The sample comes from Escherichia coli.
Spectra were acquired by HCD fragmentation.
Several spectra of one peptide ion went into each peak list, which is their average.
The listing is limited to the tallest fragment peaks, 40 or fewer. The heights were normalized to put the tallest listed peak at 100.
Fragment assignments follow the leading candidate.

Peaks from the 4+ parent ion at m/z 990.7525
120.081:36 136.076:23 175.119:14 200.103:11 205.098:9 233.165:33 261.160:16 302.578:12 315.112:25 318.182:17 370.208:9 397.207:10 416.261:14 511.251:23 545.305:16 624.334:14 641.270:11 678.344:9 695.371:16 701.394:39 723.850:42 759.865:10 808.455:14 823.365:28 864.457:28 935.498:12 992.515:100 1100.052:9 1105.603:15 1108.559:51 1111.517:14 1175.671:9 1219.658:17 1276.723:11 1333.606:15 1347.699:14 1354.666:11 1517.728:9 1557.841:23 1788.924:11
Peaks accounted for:
Imm-Y 136.076
y1 175.119
PGC[Carbamidomethyl] internal 315.112
PGLE internal 397.207
y3 416.261
y4 545.305
y6 701.394
b7 823.365
y7 864.457
y8 935.498
y9 992.515
y21-NH3++ 1100.052
y10 1105.603
y21++ 1108.559
y12 1347.699
y14 1557.841
y17 1788.924
Best candidate: YTLQEGMPGLEN[Deamidated]LALIPGC[Carbamidomethyl]IGSSPIQNIGAYGVELQR (prob. 0.90)
Molecular formula: C174H279N45O56S2
Calculated monoisotopic mass: 3958.9809 Da
Explained intensity: 54%
Order not fixed by the main ion series: Y1-M7, P8-I16, P17-I20, G21-S23, P24-I25, Q26-N27, G32-V33, L35-Q36